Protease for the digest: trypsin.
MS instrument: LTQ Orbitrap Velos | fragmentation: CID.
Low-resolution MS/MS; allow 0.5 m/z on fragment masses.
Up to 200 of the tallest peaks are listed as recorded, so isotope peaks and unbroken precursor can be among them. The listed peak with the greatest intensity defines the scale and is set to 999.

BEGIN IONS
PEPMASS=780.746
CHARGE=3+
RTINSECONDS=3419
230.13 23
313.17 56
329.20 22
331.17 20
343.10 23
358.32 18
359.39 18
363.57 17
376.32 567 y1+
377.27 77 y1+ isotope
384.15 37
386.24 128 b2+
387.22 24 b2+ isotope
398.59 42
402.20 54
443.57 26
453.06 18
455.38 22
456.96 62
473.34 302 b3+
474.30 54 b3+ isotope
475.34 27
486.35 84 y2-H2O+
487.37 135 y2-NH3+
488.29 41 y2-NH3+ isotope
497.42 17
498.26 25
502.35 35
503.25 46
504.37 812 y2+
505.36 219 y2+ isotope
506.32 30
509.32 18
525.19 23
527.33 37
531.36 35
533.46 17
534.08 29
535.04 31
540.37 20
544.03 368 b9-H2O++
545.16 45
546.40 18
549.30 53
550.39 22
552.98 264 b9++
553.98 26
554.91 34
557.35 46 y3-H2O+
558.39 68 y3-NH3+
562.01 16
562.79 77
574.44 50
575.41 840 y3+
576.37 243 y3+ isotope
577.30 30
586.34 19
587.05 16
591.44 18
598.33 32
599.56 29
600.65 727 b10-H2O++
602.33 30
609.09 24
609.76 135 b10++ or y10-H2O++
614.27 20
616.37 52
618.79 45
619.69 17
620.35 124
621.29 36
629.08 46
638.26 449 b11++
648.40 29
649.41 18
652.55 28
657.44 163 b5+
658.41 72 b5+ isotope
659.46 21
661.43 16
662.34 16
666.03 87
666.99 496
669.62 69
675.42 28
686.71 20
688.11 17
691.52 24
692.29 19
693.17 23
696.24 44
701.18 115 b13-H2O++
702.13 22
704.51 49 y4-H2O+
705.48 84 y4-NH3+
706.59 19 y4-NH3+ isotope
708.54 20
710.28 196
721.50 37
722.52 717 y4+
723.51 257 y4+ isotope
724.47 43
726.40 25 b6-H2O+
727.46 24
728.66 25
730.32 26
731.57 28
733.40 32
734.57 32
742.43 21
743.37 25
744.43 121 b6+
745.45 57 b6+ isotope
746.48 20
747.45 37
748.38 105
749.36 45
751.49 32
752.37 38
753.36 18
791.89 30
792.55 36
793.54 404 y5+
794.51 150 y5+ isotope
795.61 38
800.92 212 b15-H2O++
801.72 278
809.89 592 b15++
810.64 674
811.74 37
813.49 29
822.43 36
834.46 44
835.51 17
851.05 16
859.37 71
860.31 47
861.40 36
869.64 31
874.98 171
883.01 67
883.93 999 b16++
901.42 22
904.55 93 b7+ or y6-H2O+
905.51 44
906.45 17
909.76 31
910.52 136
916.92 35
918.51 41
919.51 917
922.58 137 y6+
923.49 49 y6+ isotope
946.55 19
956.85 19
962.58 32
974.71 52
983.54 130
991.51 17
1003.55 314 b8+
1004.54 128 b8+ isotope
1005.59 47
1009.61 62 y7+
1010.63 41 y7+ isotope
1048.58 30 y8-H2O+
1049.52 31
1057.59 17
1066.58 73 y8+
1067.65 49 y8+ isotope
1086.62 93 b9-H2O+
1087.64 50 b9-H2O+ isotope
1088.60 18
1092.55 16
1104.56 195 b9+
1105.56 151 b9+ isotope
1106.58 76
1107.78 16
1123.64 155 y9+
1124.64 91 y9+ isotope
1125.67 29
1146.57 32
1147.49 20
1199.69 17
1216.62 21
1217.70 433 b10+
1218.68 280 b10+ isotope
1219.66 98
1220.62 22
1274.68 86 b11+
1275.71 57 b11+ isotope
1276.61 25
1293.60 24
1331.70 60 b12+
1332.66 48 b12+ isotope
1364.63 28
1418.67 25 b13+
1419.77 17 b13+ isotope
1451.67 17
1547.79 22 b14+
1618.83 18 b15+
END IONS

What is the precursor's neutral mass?
A neutral mass of 2339.216 Da follows from (m/z − 1.00728) × 3.

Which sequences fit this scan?
(+229.16)-GVSPSSC(+57.02)VTLGGSEAFAQK(+229.16) (prob. 99%)

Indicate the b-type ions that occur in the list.
b2, b3, b5, b6, b8, b9, b10, b11, b12, b13, b14, b15 and b16.

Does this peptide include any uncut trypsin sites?
No missed cleavages.